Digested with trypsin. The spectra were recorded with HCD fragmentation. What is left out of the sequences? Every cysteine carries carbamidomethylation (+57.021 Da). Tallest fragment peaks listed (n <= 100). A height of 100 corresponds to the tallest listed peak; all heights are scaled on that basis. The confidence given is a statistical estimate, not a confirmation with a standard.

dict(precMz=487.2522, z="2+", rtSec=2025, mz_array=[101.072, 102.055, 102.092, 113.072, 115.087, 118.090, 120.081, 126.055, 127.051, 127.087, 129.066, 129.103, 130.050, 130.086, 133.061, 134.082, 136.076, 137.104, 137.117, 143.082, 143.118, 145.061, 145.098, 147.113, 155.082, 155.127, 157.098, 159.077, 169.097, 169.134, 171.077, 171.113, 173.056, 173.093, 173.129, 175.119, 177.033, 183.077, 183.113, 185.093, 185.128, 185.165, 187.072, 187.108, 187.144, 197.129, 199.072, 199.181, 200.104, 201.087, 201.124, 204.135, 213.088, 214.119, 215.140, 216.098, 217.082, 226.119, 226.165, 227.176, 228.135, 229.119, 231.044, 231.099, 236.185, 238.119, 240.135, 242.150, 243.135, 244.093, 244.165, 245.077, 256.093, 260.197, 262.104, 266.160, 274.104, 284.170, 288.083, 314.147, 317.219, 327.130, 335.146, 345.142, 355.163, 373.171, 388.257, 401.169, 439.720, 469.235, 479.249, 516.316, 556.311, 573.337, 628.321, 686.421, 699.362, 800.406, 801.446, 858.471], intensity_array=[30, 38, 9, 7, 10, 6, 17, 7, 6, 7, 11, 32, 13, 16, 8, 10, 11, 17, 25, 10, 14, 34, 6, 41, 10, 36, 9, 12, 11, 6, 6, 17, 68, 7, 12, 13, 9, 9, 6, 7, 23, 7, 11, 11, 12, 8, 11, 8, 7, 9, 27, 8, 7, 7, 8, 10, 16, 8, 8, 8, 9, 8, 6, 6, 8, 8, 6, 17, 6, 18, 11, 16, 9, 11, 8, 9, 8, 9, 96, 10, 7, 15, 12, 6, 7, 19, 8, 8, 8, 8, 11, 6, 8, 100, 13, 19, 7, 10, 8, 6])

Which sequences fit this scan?
N(+0.98)GDIGQQIK (99%)

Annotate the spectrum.
immonium Q (101.072), y1-H2O (129.103), y1-NH3 (130.086), a2 (145.061), y1 (147.113), b2 (173.056), y2 (260.197), b3 (288.083), int. GQQ (314.147), a4 (373.171), y3 (388.257), b4 (401.169), y4 (516.316), y5-NH3 (556.311), y5 (573.337), y6 (686.421), y7 (801.446), y8 (858.471)

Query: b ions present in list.
b2, b3 and b4.